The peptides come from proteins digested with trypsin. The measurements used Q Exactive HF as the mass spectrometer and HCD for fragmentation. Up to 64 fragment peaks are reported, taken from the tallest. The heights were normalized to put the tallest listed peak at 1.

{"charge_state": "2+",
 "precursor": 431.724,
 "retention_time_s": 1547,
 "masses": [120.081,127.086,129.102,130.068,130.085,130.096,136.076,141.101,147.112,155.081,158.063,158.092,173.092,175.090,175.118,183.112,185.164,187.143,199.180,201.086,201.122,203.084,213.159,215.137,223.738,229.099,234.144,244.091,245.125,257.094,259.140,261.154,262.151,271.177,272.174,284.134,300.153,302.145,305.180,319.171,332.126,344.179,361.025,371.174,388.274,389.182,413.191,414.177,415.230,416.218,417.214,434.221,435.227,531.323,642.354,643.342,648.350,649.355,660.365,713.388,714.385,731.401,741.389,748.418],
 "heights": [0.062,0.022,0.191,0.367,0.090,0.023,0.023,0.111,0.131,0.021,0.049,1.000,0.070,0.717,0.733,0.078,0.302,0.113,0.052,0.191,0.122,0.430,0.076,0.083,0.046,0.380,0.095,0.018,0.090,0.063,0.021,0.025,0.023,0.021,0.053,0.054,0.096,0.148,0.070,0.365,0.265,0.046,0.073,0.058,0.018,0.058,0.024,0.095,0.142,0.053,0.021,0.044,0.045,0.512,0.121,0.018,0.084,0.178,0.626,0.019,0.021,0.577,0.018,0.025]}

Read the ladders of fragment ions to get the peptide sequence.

The 2+ precursor at m/z 431.724 corresponds to a neutral mass of 861.433 Da.

y series, C-terminal end first, starting from the mass of water plus a proton (19.018):
y1 175.118: +156.100 = R
y2 262.151: +87.033 = S
y3 319.171: +57.020 = G
y5 531.323: +212.152 = a gap that fits L/I + V (order open)
y6 660.365: +129.042 = E
y7 731.401: +71.036 = A
Delta mass, final y ion to intact peptide (MH+): 131.04 = M

Series: b; read from: N-terminus; start: a proton (1.007):
b2 203.084: +202.077 = a gap that fits A + M, or D + S, or T + T (order open)
b3 332.126: +129.042 = E

Sequence with mass gaps: MAE<gap 212.152>GSR.

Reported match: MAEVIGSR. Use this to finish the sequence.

212.152 = VI (calculated 212.152)
The whole peptide comes to 861.438 Da, against 861.433 measured.

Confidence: near certain
Assigned peaks: y1-NH3 158.09, internal AE-CO 173.09, a2 175.09, y1 175.12, internal VI-CO 185.16, internal AE 201.09, b2 203.08, internal VI 213.16, y2-NH3 245.13, y2 262.15, internal AEV 300.15, y3-NH3 302.15, y3 319.17, b3 332.13, y4-NH3 415.23, y5 531.32, y6-H2O 642.35, y6-NH3 643.34, y6 660.37, y7-H2O 713.39, y7 731.40